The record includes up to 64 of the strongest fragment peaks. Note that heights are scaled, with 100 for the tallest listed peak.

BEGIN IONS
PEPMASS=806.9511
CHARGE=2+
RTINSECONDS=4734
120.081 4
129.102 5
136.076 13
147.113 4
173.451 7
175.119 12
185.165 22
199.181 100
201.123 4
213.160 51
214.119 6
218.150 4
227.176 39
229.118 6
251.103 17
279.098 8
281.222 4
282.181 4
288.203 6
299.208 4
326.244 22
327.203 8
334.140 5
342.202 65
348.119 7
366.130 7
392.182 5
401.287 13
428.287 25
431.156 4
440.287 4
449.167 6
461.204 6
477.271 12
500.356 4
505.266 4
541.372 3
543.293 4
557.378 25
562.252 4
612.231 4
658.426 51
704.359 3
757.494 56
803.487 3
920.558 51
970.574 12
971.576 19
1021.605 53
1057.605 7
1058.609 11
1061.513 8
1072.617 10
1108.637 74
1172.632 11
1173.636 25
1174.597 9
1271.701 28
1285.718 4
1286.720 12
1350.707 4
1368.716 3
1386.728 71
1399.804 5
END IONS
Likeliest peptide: LIDYSTYVTGVLLR
Probability: 0.99
Mods: none; Calculated monoisotopic mass: 1611.8872 Da; Mass error: +0.3 ppm; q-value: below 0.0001; Protein's organism: Sulfurospirillum multivorans; Order not shown by the fragments: none
Peak assignments: 136.076 (imm(Y)), 175.119 (y1), 199.181 (a2), 201.123 (int VT), 227.176 (b2), 229.118 (int ID), 251.103 (int YS), 279.098 (int DY), 288.203 (y2), 342.202 (b3), 348.119 (int DYS-H2O), 366.130 (int DYS), 392.182 (int IDY), 401.287 (y3), 477.271 (a4), 500.356 (y4), 505.266 (b4), 557.378 (y5), 658.426 (y6), 757.494 (y7), 920.558 (y8), 1021.605 (y9), 1108.637 (y10), 1271.701 (y11), 1368.716 (y12-H2O), 1386.728 (y12)
Probably co-isolated: VLLIDSPAFNLPLAK, 2+, precursor 805.98. Ions: 147.113 (y1), 213.160 (b2), 218.150 (y2), 326.244 (b3), 428.287 (y4), 541.372 (y5), 970.574 (y9), 1057.605 (y10), 1172.632 (y11), 1285.718 (y12)

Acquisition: The study covers Sulfurospirillum multivorans and Sulfurospirillum cavolei NBRC 109482. Recorded for this sample: material: cells; extract: crude extract, short SDS gel cleanup. The peptides result from digestion with trypsin. Data were collected with HCD fragmentation on Orbitrap Fusion.